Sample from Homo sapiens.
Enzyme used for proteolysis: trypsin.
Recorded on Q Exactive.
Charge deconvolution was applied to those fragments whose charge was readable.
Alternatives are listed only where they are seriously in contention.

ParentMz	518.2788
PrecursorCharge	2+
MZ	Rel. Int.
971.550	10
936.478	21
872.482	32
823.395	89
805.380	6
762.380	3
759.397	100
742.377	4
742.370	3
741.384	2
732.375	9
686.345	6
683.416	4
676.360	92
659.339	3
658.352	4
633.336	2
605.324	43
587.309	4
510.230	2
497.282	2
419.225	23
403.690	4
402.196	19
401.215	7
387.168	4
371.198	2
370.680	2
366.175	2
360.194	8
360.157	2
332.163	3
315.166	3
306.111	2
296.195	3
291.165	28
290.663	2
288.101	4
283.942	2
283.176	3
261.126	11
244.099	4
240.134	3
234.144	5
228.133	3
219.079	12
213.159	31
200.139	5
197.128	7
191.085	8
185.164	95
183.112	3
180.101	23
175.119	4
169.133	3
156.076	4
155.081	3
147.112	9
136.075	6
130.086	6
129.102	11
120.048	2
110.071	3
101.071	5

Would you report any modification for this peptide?
Yes. To report: oxidation on M3.

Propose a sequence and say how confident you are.
VLM[Oxidation]ASVQGSK
Match confidence: 0.99

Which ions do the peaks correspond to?
mz,ion
101.07,imm. Q
129.10,y1-H2O
130.09,y1-NH3
147.11,y1
185.16,a2
191.09,int M[Oxidation]A-CO
200.14,int VQ-CO
213.16,b2
219.08,int M[Oxidation]A
228.13,int VQ
234.14,y2
261.13,int LM[Oxidation]
288.10,int M[Oxidation]AS-H2O
291.17,y3
296.20,b3-CH4SO
306.11,int M[Oxidation]AS
315.17,int SVQ
332.16,int LM[Oxidation]A
360.19,b3
401.22,y4-H2O
402.20,y4-NH3
403.69,y8-NH3++
419.23,y4
587.31,y6-H2O
605.32,y6
658.35,y7-H2O
659.34,y7-NH3
676.36,y7
759.40,y8-CH4SO
805.38,y8-H2O
823.40,y8
872.48,y9-CH4SO
936.48,y9

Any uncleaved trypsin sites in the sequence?
Missed sites: 0.

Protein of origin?
Heparanase (HPSE, Q9Y251), residues 418 to 427.